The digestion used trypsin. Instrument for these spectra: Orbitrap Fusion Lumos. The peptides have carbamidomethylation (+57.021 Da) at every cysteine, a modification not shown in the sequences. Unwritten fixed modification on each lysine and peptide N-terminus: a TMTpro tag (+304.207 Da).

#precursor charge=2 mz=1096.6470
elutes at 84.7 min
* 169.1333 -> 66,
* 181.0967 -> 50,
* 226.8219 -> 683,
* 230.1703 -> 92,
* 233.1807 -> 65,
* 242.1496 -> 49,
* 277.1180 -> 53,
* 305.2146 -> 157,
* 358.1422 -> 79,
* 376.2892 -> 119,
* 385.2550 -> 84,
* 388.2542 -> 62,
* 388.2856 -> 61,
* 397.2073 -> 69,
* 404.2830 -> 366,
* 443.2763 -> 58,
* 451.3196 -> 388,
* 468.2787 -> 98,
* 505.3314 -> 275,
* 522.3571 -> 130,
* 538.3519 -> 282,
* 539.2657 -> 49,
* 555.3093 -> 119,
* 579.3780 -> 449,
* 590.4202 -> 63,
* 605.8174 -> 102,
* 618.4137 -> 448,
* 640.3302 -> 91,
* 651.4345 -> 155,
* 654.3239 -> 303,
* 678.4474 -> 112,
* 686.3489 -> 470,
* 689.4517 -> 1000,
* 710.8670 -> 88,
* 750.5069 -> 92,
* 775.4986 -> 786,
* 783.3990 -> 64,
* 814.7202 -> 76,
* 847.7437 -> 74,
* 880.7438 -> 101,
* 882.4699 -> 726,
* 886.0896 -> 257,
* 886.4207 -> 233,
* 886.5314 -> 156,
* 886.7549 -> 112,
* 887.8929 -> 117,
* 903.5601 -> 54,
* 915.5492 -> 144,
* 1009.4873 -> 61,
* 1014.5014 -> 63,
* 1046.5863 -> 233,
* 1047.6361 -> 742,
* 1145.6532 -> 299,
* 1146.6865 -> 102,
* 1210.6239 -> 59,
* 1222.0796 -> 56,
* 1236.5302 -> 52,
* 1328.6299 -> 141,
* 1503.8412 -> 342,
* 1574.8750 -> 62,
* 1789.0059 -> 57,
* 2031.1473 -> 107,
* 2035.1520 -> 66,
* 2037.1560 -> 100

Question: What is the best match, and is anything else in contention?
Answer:
1) VTLAPEMVPAEVISK (99%)

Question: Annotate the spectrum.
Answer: 451.3196 y1; 538.3519 y2; 651.4345 y3; 750.5069 y4; 1047.6361 y7; 1503.8412 y11; 1574.8750 y12; 1789.0059 y14; 404.2830 b1; 505.3314 b2; 618.4137 b3; 689.4517 b4; 915.5492 b6; 1046.5863 b7; 1145.6532 b8; 376.2892 a1; 590.4202 a3; 358.1422 internal PEM; 397.2073 internal VPAE; 305.2146 cleaved tag

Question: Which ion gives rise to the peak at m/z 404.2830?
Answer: m/z 404.2830 is due to b1, that is, the first residue (V), charge 1+.

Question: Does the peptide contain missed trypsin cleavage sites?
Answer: No site was missed.